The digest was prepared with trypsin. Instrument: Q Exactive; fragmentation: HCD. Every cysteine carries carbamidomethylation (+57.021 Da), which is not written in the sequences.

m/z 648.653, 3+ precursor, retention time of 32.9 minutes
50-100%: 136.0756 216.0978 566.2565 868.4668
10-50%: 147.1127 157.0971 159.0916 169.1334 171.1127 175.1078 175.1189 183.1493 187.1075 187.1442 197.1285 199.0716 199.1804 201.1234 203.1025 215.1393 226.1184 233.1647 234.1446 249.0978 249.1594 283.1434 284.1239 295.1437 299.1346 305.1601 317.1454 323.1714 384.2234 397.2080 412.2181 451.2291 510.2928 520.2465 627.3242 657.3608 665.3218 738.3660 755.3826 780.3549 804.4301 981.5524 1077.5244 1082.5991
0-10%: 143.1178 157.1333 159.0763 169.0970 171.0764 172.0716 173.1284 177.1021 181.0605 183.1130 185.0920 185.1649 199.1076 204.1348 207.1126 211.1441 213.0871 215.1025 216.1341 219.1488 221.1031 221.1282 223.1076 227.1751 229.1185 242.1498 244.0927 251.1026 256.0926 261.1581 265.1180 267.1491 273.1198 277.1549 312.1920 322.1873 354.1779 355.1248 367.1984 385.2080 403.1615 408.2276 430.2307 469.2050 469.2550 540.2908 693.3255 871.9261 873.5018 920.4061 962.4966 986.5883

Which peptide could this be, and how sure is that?
TTPPQQDVDGTFFLYSK
Confidence: 0.99

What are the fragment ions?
{"147.11": "y(1)", "234.14": "y(2)", "199.11": "y(3)^2", "510.29": "y(4)", "657.36": "y(5)", "804.43": "y(6)", "962.50": "y(8)", "1077.52": "y(9)", "203.10": "b(2)", "397.21": "b(4)", "216.13": "y(2)-18", "185.09": "b(2)-18", "175.11": "a(2)", "323.17": "int(PPQ)", "354.18": "int(PQQ)", "408.23": "int(FFL)", "451.23": "int(PPQQ)", "469.21": "int(PQQD)", "566.26": "int(PPQQD)", "665.32": "int(PPQQDV)", "136.08": "Y immonium"}
Likely also present: TNTILQSAFFR, 2+, precursor 649.35. Ions: y(1) 175.12, b(2) 216.10, b(3) 317.15, y(2) 322.19, b(4) 430.23, y(3) 469.26, y(4) 540.29, y(5) 627.32, y(6) 755.38, y(7) 868.47, y(8) 981.55, y(9) 1082.60